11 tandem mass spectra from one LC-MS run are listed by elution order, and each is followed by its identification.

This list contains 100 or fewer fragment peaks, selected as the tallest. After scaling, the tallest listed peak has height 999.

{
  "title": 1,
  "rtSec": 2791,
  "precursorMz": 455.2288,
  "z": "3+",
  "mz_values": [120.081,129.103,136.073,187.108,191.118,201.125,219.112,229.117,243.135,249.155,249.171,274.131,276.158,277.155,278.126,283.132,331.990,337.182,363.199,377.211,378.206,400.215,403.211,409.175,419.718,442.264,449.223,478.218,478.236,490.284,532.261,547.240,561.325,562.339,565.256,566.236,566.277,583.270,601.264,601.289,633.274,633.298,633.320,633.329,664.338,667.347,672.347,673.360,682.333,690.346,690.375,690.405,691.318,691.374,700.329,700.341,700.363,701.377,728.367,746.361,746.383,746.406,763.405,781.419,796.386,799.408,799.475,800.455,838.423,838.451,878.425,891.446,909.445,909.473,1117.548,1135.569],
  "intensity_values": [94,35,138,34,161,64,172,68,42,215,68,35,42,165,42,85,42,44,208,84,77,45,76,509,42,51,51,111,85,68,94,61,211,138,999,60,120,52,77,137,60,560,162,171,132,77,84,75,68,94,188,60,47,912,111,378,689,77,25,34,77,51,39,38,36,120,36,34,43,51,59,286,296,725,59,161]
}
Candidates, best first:
1. DLEKDVVSDTSR (high)
Modified residues: none
Fragment ions:
a2	201.13
b2	229.12
y5-H2O(2+)	274.13
y5(2+)	283.13
y3	363.20
b7(2+)	400.22
int. KDVV	442.26
prec-H2O(3+)	449.22
y4	478.22
y5-H2O	547.24
y5	565.26
b5-H2O	583.27
b5	601.29
y6	664.34
b6-H2O	682.33
b6	700.34
y7-NH3	746.36
y7	763.41
b7-H2O	781.42
b7	799.41
y8	878.43
y10-H2O	1117.55
y10	1135.57

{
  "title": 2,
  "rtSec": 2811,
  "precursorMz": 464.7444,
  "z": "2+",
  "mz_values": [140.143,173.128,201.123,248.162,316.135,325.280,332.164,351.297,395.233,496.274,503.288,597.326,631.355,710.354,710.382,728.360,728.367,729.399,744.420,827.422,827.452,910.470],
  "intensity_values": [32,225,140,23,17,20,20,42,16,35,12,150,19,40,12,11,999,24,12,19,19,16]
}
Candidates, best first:
1. TVMTTFTK (high)
Modified residues: none
Fragment ions:
a2	173.13
b2	201.12
y2	248.16
b3	332.16
y3	395.23
y4	496.27
y5	597.33
y6-H2O	710.35
y6	728.37
y7	827.42

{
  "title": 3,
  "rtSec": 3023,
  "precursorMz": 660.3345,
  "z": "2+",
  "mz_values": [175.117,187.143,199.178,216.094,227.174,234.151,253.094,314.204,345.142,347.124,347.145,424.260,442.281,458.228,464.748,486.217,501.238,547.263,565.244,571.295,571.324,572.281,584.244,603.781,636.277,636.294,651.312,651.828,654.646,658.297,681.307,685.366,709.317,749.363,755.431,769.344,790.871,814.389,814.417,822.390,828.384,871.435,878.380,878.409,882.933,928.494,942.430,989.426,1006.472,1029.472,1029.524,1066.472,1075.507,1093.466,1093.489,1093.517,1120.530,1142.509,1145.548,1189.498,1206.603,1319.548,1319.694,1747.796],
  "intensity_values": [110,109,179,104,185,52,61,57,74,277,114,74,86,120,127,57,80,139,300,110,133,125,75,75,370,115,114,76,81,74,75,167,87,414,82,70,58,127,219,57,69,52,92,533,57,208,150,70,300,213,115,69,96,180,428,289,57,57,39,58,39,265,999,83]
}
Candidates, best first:
1. LLSQELANM(ox)ER (high)
Modified residues: oxidation on M9
Fragment ions:
y1	175.12
a2	199.18
b2	227.17
b3	314.20
int. SQE	345.14
b4-H2O	424.26
y4-CH4SO	501.24
y4	565.24
y5-CH4SO	572.28
y10(2+)	603.78
y5	636.28
prec-NH3(2+)	651.83
y6-CH4SO	685.37
y6	749.36
b7	755.43
y7	878.41
y8-NH3	989.43
y8	1006.47
y9	1093.49
b10	1145.55

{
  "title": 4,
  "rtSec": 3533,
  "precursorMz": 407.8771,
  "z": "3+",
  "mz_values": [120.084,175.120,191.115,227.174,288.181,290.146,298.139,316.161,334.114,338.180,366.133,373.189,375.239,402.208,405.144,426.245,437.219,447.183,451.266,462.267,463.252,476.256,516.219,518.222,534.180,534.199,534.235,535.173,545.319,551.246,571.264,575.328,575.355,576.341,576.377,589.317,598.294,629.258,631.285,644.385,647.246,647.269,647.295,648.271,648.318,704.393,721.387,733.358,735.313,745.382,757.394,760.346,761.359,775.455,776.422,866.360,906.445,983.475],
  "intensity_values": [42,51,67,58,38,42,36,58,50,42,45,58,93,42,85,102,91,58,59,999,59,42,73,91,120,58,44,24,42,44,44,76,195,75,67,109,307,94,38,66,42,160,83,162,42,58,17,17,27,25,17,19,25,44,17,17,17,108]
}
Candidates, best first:
1. ISDMAEISTVR (high)
Modified residues: none
Fragment ions:
y1	175.12
y5(2+)	288.18
b3-H2O	298.14
y3	375.24
prec-NH3(3+)	402.21
int. SDMA	405.14
b4	447.18
y4	462.27
b5	518.22
y5	575.36
b6-H2O	629.26
b6	647.27
y6	704.39
b7	760.35

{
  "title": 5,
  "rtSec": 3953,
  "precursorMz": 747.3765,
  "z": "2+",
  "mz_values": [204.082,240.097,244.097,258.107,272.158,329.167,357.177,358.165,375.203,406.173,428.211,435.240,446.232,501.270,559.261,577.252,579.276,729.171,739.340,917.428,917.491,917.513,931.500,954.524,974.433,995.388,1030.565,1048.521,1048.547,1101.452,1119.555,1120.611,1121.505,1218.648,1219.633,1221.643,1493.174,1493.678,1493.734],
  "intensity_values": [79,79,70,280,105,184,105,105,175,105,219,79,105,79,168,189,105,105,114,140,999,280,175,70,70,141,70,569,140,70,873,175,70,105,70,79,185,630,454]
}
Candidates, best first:
1. SSTVAMPLQGSPYR (fairly high)
Modified residues: none
Fragment ions:
b3-H2O	258.11
b4-H2O	357.18
b5-H2O	428.21
y3	435.24
b5	446.23
b6-H2O	559.26
y8	917.49
y9	1048.52
y10	1119.56
y11	1218.65

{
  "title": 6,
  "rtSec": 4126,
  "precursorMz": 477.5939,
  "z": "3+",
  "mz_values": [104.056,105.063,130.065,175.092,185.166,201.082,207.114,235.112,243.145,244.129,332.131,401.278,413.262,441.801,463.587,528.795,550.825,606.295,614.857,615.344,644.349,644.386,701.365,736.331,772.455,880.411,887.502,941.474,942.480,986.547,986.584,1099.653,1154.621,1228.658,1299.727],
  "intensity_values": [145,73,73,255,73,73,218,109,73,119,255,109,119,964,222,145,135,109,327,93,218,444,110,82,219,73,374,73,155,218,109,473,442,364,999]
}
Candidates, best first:
1. MAELVDKGGELLR (high)
Modified residues: none
Fragment ions:
immonium M	104.06
a2	175.09
int. KGG	243.15
b3	332.13
y11(2+)	614.86
y6	644.39
y7	772.46
y8	887.50
y9	986.55
y10	1099.65
y12	1299.73

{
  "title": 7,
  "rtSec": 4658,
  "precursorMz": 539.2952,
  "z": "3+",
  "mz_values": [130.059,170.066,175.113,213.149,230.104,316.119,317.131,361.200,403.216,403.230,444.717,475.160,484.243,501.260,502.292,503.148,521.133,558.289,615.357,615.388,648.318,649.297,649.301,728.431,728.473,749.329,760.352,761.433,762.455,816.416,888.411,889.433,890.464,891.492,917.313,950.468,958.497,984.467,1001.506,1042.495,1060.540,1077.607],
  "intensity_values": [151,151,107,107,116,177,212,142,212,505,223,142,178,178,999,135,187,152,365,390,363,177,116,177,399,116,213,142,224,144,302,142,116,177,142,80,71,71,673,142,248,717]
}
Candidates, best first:
1. IKEEEMQILVVER (fairly high)
Modified residues: none
Fragment ions:
y3	403.23
b7(2+)	444.72
b8(2+)	501.26
y4	502.29
y5	615.39
y6	728.47
b6	760.35
b7	888.41
b8-NH3	984.47
b8	1001.51

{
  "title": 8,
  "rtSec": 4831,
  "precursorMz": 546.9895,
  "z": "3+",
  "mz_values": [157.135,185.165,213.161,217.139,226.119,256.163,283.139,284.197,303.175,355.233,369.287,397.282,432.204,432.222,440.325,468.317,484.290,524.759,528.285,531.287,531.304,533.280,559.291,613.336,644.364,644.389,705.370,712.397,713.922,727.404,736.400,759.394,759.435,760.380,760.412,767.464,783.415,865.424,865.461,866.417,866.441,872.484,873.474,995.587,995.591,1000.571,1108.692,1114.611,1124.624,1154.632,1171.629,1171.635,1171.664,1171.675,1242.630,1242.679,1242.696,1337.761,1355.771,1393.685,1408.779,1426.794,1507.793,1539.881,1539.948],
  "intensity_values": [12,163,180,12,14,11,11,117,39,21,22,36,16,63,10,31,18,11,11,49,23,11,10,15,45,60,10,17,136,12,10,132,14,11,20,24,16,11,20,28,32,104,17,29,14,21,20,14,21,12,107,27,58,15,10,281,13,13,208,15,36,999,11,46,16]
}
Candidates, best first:
1. VIALAGNKLDLVEQR (high)
Modified residues: none
Fragment ions:
a2	185.17
b2	213.16
int. ALA	256.16
b3	284.20
y2	303.18
a4	369.29
b4	397.28
y3	432.22
a5	440.33
b5	468.32
y4	531.29
y11-NH3(2+)	613.34
y5	644.36
y6	759.39
b8	767.46
y7	872.48
b10	995.59
y8	1000.57
b11	1108.69
y9	1114.61
y10-NH3	1154.63
y10	1171.64
y11	1242.68
y12-H2O	1337.76
y12	1355.77
y13-H2O	1408.78
y13	1426.79
y14	1539.88

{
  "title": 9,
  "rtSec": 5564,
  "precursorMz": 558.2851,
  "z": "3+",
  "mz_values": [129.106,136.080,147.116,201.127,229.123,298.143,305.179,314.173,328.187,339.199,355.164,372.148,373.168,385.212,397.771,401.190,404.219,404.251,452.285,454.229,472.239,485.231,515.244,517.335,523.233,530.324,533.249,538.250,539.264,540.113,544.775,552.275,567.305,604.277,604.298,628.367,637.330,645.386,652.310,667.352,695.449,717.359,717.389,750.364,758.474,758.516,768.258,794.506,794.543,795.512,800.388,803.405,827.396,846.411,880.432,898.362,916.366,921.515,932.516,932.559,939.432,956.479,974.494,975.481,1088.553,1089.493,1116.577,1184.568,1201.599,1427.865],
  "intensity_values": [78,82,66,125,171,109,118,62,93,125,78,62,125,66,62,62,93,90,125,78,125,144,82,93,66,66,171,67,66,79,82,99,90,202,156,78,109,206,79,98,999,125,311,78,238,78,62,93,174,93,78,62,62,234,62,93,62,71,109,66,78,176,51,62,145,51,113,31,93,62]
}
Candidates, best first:
1. GVDTVINQELAEADAK (high)
Modified residues: none
Fragment ions:
y1	147.12
y2-NH3	201.13
int. ELA	314.17
b4-H2O	355.16
b4	373.17
int. LAEA	385.21
y4	404.22
b5-H2O	454.23
b5	472.24
y5-H2O	515.24
y5	533.25
y10(2+)	544.78
prec-H2O(3+)	552.28
b6-H2O	567.31
y6	604.30
y7	717.39
y14-NH3(2+)	750.36
y8	846.41
b9-NH3	939.43
b9	956.48
y9	974.49
y10	1088.55
y11-NH3	1184.57
y11	1201.60

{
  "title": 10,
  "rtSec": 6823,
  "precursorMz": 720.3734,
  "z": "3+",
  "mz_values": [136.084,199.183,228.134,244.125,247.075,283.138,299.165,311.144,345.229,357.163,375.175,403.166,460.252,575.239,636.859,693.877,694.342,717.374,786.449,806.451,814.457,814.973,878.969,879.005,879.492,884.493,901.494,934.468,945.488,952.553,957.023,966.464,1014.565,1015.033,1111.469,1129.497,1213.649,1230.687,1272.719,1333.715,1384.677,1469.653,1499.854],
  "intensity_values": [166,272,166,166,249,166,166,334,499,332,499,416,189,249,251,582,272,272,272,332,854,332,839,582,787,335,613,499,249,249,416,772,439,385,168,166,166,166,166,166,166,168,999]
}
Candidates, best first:
1. MDGVEQLNNVLVIGMTNRR (fairly high)
Modified residues: none
Fragment ions:
b2	247.08
b4	403.17
y11(2+)	636.86
y12(2+)	693.88
y14(2+)	814.46
y15(2+)	878.97
y17(2+)	957.02
y11	1272.72
y13	1499.85

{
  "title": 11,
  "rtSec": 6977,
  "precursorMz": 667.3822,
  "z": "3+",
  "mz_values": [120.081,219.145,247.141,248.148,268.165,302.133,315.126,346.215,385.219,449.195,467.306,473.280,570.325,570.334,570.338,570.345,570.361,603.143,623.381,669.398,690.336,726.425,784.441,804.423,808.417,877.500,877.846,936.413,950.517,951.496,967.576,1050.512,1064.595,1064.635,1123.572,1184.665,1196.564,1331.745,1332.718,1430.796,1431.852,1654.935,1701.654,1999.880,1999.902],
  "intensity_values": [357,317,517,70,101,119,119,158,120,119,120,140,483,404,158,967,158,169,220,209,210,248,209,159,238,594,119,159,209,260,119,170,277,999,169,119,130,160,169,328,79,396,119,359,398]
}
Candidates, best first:
1. FVVSDIFKPAGLGVPAVAGR (high)
Modified residues: none
Fragment ions:
immonium F	120.08
a2	219.15
b2	247.14
int. VPA	268.17
int. VSD	302.13
b3	346.22
y4-NH3	385.22
y5	473.28
y6	570.33
y7	669.40
y8	726.43
y16(2+)	784.44
b7	808.42
y18(2+)	877.50
y11	967.58
y12	1064.64
b13	1331.75
b14	1430.80
y17	1654.94

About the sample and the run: Biological source: Fasciola hepatica. Extracellular vesicles from 5 h adult worm excretory-secretory culture, concentrated by gravity flow dialysis (1000 kDa) and 0.2 µm filtered; in-solution trypsin digestion, C18 stage tip, nanoLC-ESI-MS/MS on Orbitrap Fusion, Mascot/Scaffold search. The sample: material: extracellular vesicles from excretory-secretory products; time: adult stage, 5 h culture; extract: gravity flow dialysis isolation. Peptides were produced with trypsin as the protease.